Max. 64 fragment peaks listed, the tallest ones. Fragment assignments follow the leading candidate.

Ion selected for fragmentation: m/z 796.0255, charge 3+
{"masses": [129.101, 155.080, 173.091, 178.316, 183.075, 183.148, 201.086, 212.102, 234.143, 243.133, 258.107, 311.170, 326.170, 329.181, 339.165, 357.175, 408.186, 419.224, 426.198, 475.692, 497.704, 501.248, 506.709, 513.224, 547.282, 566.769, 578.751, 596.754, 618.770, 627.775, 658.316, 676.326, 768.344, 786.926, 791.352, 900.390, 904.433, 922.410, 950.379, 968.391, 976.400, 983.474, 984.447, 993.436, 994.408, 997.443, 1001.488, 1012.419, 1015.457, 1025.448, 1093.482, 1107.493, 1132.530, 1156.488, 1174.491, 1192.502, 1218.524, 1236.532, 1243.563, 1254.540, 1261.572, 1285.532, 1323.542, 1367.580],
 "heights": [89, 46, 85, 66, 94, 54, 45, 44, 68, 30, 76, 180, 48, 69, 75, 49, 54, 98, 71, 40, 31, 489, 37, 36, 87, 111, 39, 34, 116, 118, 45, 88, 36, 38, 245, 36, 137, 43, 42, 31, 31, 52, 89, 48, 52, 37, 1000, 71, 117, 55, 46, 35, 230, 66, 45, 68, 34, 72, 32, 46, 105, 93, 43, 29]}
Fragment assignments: 234.143 [y2 +SK], 419.224 [y4 +GQ], 547.282 [y5 +Q], 676.326 [y6 +E], 791.352 [y7 +D], 904.433 [y8 +L], 1001.488 [y9 +P], 501.248 [y9^2], 1132.530 [y10 +M], 566.769 [y10^2], 1261.572 [y11 +E], 922.410 [y16^2], 1015.457 [y18^2 +SV], 1093.482 [y20^2 +GV], 201.086 [b2 +EA], 258.107 [b3 +G], 357.175 [b4 +V], 1012.419 [b10], 1254.540 [b12 +IE], 129.101 [y1-18], 658.316 [y6-18], 983.474 [y9-18], 1243.563 [y11-18], 183.075 [b2-18], 339.165 [b4-18], 426.198 [b5-18], 994.408 [b10-18], 1107.493 [b11-18], 1236.532 [b12-18], 1367.580 [b13-18], 173.091 [a2], 329.181 [a4], 243.133 [internal IE], 326.170 [internal PLD]
Candidate: EAGVSVSTEQIEMPLDEQGQSK with an aluminium ion in place of three protons (+23.958 Da) (unlocalised)
Chance of being right: 90%
Protein match: Eukaryotic translation initiation factor 3 subunit B (PRT1, A0A0K3CEB3)
Taxon: Rhodotorula toruloides

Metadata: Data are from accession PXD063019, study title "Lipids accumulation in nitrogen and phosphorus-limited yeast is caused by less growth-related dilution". Species listed for the study: Yarrowia lipolytica and Rhodotorula toruloides. Proteolysis was carried out with trypsin. Ion dissociation was performed by HCD.